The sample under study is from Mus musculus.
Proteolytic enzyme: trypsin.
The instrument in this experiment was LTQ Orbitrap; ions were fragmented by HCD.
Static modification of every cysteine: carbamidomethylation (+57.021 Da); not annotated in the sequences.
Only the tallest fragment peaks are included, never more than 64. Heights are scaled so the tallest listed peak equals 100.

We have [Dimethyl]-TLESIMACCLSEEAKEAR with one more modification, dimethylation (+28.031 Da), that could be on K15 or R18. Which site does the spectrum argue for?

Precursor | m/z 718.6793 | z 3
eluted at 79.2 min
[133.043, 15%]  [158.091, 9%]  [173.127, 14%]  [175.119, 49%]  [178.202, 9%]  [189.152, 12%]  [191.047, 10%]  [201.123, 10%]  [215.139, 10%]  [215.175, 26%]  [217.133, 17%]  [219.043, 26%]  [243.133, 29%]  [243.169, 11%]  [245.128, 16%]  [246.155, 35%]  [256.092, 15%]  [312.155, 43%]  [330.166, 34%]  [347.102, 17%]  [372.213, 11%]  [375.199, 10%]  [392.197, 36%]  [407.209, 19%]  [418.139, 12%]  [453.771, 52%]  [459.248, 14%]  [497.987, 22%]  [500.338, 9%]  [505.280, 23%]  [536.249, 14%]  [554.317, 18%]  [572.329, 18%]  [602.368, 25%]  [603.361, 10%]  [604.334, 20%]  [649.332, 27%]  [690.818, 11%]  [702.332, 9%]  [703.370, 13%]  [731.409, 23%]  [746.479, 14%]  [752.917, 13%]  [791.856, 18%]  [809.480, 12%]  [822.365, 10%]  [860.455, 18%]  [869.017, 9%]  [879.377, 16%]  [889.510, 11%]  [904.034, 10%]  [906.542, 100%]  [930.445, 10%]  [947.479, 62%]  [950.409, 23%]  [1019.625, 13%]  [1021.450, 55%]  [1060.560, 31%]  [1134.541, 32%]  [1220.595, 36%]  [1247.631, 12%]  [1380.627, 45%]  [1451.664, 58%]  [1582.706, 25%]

Assigned site K15: [Dimethyl]-TLESIMACCLSEEAK[Dimethyl]EAR. Placement on K15 fits y1 at 175.119, y2 at 246.155 and y3 at 375.199; placement on R18 does not.

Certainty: 90%
Assigned peaks:
m/z 133.043: C(cam) immonium
m/z 158.091: y1-NH3
m/z 173.127: int(SI-CO)
m/z 175.119: y1
m/z 201.123: int(SI)
m/z 215.139: int(LE-CO)
m/z 215.175: a2
m/z 243.133: int(LE)
m/z 243.169: b2
m/z 246.155: y2
m/z 312.155: int(LES-H2O)
m/z 330.166: int(LES)
m/z 372.213: b3
m/z 375.199: y3
m/z 459.248: b4
m/z 554.317: b5-H2O
m/z 572.329: b5
m/z 602.368: y5
m/z 690.818: y11^2
m/z 703.370: b6
m/z 731.409: y6
m/z 791.856: y13^2
m/z 860.455: y7
m/z 930.445: y8-NH3
m/z 947.479: y8
m/z 1060.560: y9
m/z 1220.595: y10
m/z 1380.627: y11
m/z 1451.664: y12
m/z 1582.706: y13